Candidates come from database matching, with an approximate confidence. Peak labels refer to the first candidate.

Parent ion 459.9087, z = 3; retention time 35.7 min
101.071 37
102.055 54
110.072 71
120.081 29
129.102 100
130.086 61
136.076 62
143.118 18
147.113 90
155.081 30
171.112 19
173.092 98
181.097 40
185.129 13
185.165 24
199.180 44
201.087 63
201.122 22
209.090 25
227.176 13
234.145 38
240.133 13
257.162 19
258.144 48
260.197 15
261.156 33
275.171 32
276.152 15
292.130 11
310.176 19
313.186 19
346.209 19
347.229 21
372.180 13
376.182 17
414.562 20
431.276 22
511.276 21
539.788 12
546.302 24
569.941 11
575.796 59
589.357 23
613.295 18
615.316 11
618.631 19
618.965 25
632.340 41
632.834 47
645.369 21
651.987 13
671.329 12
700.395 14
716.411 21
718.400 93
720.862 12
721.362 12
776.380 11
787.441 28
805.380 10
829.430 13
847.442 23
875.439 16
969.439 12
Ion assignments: 147.113 [y1 +K]; 431.276 [y4 +GAR]; 546.302 [y5 +D]; 645.369 [y6 +V]; 716.411 [y7 +A]; 787.441 [y8 +A]; 539.788 [y10++ +YQ]; 171.112 [b2 +LG]; 129.102 [y1-H2O]; 130.086 [y1-NH3]; 143.118 [a2]; 101.071 [immonium Q]; 102.055 [immonium E]; 136.076 [immonium Y]
Candidate sequences:
1) LGEYQAAVDGARK, probability 99%
Modified residues: none; Molecular formula: C59H96N18O20; Calculated mass: 1376.7048 Da; Bonds covered: 8 of 12; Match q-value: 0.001; Cleavage: one end was not made by the enzyme; Residues the ladder does not order: L1-G2, Y4-Q5, G10-R12

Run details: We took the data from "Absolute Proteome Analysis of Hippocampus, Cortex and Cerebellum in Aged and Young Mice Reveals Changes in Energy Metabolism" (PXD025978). Sample source (organism): Mus musculus. The sample: strain: C57BL/10J; extract: SDS lysate, MED FASP LysC and trypsin digest. The digesting enzyme was trypsin. These are HCD spectra acquired on Q Exactive HF.